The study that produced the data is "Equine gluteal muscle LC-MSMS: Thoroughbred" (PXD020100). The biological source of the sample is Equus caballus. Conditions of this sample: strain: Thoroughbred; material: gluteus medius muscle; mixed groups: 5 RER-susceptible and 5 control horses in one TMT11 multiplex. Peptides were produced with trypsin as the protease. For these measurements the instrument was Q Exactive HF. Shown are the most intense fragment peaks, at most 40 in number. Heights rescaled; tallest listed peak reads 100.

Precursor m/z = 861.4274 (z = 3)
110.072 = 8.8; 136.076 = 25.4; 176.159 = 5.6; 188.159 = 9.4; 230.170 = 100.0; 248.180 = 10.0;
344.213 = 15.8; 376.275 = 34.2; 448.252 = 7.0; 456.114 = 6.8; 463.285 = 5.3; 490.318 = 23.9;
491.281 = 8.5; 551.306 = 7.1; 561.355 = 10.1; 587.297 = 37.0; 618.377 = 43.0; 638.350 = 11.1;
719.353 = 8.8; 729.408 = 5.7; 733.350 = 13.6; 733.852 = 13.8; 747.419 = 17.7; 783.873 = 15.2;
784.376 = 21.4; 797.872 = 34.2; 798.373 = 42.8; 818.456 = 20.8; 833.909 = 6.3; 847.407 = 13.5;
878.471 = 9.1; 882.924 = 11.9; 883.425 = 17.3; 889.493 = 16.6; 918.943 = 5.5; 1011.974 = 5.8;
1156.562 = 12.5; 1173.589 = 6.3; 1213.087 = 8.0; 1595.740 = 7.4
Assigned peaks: y1 (376.28) | y2 (490.32) | y3 (561.36) | y4 (618.38) | y5 (747.42) | y6 (818.46) | y7 (889.49) | b1 (344.21) | b2 (491.28) | b3 (638.35) | b5²⁺ (448.25) | b7 (1173.59) | b7²⁺ (587.30) | b9²⁺ (733.35) | b10²⁺ (797.87) | b11²⁺ (847.41) | b12²⁺ (882.92) | y5-H2O (729.41) | b5-NH3 (878.47) | b7-NH3 (1156.56) | a2 (463.29) | immonium Y (136.08) | whole tag (230.17) | b9²⁺ iso1 (733.85) | b10²⁺ iso1 (798.37) | b12²⁺ iso1 (883.43)
Ranking:
1. [+229.1629]-NFFTRYDYEEVAAEGANK[+229.1629] [almost certain]
Mods: a TMT 6/10/11-plex tag on the N-terminus and a TMT 6/10/11-plex tag on K18
Theoretical neutral mass: 2581.2855 Da
Precursor error: -9.7 ppm
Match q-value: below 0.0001
Source protein: Phosphoglucomutase-1 (PGM1, F6X8Q2)
Residues: 423-440
Taxon: Equus caballus
Order taken from the database: T4-R5, Y6-D7, Y8-E9